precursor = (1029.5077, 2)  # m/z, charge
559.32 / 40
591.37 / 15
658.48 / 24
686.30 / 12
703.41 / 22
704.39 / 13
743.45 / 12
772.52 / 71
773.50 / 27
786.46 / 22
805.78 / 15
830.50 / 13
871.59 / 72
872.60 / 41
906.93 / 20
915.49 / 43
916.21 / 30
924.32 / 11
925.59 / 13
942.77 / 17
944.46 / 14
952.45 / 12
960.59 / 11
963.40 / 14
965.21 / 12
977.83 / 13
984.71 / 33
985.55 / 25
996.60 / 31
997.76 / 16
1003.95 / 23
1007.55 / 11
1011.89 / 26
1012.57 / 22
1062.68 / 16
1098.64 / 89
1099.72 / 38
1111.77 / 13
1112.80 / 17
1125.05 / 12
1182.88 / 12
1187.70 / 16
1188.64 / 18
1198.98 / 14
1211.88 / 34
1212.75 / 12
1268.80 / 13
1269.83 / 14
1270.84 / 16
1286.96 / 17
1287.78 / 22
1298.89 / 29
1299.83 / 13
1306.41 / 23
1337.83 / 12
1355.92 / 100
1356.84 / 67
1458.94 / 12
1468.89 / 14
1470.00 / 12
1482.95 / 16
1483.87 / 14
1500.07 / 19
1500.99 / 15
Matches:
1) DISC[Carbamidomethyl]NLGSLNIVNVMESGK[Label:13C(6)15N(2)]: 0.99
Molecular formula: C78[13C]6H144N22[15N]2O31S2
Monoisotopic mass: 2057.0013 Da
Precursor error: -0.2 ppm
Explained intensity: 66%
Bond coverage: 11 of 18
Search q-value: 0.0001
Protein's organism: Staphylococcus aureus
Measured neutral mass: 2057.001 Da
Residues the ladder does not order: D1-I2, S3-N5, M15-K19
Annotation: {"y5": 559.32, "y6 +V": 658.48, "y7 +N": 772.52, "y8 +V": 871.59, "y9 +I": 984.71, "y10 +N": 1098.64, "y11 +L": 1211.88, "y12 +S": 1298.89, "y13 +G": 1355.92, "y14 +L": 1468.89, "y17++ +SC[Carbamidomethyl]N": 915.49, "b6": 703.41, "b9 +GSL": 960.59, "b11 +NI": 1187.70, "b12 +V": 1286.96, "b14 +NV": 1500.07, "y13-H2O": 1337.83, "b6-NH3": 686.30, "b7-NH3": 743.45, "b8-NH3": 830.50, "b12-H2O": 1268.80, "b12-NH3": 1269.83, "b14-NH3": 1482.95, "b6 isotope": 704.39, "y7 isotope": 773.50, "y8 isotope": 872.60, "y9 isotope": 985.55, "y10 isotope": 1099.72, "y11 isotope": 1212.75, "y12 isotope": 1299.83, "y13 isotope": 1356.84, "y14 isotope": 1470.00, "b14-NH3 isotope": 1483.87, "b14 isotope": 1500.99}

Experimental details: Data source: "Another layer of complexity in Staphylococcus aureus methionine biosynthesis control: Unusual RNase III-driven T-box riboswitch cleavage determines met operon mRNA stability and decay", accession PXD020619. Sample species: Staphylococcus aureus subsp. aureus str. Newman. Peptides were generated by digestion with trypsin. For these spectra the fragmentation method was CID. Fragment tolerance: 0.5 m/z.